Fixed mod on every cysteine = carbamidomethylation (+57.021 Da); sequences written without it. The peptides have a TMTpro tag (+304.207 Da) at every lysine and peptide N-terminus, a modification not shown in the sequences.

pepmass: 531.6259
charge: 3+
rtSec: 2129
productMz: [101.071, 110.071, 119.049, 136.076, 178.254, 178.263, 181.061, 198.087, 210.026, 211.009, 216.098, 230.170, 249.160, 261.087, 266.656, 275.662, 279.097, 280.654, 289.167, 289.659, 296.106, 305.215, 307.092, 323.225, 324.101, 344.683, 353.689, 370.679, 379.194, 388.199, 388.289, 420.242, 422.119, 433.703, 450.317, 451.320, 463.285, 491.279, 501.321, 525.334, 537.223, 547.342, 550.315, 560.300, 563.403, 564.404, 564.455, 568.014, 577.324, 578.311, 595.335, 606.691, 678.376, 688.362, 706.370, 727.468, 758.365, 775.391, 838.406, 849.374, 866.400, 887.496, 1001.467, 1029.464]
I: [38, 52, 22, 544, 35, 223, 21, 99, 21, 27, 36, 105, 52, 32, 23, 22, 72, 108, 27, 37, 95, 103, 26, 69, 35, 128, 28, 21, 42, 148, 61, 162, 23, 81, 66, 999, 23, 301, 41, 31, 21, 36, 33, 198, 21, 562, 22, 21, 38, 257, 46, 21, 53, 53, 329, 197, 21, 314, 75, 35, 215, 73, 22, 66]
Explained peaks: y1 +K (451.320) | y2 +I (564.404) | y3 +Y (727.468) | y4 +C (887.496) | b1 +D (420.242) | b2 +A (491.279) | b3 +S (578.311) | b4 +Q (706.370) | b5 +C (866.400) | b6 +Y (1029.464) | b3-H2O (560.300) | b4-H2O (688.362) | b5-NH3 (849.374) | a2 (463.285) | a3 (550.315) | a4 (678.376) | a5 (838.406) | a6 (1001.467) | int. SQ-H2O (198.087) | int. SQ (216.098) | int. CY-CO (296.106) | int. CY (324.101) | Imm-Q (101.071) | Imm-Y (136.076) | whole tag (305.215)
Peptide matches: {"DASQCYIK": "99%"}
Chemical formula: C57[13C]14H115N13[15N]4O21S | Calculated monoisotopic mass: 1591.8525 Da | Precursor error: +2.1 ppm | Explained intensity: 68% | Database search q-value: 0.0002 | From protein: Thioredoxin reductase 2, mitochondrial (Txnrd2, Q9JLT4) | Location: 442-449 | Precursor neutral mass: 1591.856 Da | Residues the ladder does not order: none

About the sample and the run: Source organism: Mus musculus. Sample details: material: heart. The enzyme used for digestion was trypsin. The peptide ions were fragmented by HCD; the mass spectrometer was Orbitrap Fusion Lumos.